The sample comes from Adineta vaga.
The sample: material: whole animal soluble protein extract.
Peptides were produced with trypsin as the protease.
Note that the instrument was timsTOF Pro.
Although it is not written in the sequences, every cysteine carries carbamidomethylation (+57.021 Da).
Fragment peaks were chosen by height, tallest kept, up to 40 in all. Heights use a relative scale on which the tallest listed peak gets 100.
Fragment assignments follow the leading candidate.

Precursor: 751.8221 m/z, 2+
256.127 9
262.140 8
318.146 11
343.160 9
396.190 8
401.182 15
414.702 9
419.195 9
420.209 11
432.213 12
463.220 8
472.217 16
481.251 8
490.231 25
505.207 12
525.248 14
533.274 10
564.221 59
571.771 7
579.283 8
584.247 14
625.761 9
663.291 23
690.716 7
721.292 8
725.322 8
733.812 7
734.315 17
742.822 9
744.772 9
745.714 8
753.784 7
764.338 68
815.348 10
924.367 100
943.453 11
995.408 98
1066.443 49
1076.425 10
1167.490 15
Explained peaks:
564.221: y4
663.291: y5 +V
764.338: y6 +T
924.367: y7 +C
995.408: y8 +A
1066.443: y9 +A
1167.490: y10 +T
584.247: y10 2+
579.283: b6
625.761: y11-H2O 2+
318.146: b3-H2O
419.195: b4-H2O
490.231: b5-H2O
721.292: b7-H2O
742.822: precursor-H2O 2+
Peptide call: FSTTAACTVCNDR
Posterior probability: 99%
Other candidates: none
Modified residues: only the fixed ones
Theoretical neutral mass: 1501.6290 Da
Cleavages seen: 7 of 12
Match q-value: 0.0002
Measured neutral mass: 1501.630 Da